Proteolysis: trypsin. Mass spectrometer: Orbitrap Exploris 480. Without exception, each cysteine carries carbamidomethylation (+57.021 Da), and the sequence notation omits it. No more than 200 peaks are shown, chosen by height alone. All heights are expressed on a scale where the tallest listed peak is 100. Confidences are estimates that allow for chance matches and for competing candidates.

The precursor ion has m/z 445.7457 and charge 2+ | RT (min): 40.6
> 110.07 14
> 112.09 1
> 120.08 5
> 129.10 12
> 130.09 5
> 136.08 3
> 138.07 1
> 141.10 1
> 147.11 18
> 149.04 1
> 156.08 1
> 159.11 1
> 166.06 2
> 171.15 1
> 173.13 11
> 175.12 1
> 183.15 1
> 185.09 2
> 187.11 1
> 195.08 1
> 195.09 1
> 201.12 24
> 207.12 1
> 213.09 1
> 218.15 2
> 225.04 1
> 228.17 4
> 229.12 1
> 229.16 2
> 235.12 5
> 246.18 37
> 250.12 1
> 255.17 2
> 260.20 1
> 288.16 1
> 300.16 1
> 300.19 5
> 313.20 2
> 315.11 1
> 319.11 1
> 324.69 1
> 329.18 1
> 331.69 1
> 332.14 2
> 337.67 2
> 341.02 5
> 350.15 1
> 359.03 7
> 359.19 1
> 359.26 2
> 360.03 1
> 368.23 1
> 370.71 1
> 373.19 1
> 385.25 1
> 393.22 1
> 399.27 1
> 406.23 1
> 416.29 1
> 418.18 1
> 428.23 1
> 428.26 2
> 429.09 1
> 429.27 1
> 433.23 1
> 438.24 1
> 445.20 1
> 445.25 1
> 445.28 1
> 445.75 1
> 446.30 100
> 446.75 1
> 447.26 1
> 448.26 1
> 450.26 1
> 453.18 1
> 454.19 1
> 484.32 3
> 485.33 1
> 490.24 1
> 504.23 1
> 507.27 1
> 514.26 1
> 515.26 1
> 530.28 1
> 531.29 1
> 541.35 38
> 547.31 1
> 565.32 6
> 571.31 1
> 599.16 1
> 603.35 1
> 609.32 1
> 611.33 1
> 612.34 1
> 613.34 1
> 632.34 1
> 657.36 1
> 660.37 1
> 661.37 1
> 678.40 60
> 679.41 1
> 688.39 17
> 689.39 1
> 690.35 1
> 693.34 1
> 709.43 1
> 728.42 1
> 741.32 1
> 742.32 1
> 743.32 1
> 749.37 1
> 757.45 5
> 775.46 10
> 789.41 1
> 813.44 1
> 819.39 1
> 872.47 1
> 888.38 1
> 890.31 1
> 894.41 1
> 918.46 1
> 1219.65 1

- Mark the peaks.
  y(2): 229.16
y(3): 385.25
y(4): 484.32
y(5): 541.35
y(6): 678.40
y(7): 775.46
b(2): 213.09
b(3): 350.15
y(3)-NH3: 368.23
b(2)-H2O: 195.08
b(3)-H2O: 332.14
a(2): 185.09
precursor²⁺: 445.75
internal-GVR: 313.20
internal-HGVR: 450.26
internal-PHGVR: 547.31
imm H: 110.07
imm R-NH3: 112.09
y(4)+i: 485.33
y(6)+i: 679.41

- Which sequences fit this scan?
  DPHGVRPL (high, 99%)

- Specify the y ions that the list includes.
  y2, y3, y4, y5, y6 and y7.

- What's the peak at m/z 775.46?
  The peak at m/z 775.46 comes from y(7), that is, the last 7 residues (PHGVRPL), charge 1+.

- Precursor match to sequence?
  The calculated m/z is 445.7458, so the error is -0.2 ppm.

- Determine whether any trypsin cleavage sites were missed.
  Zero missed sites.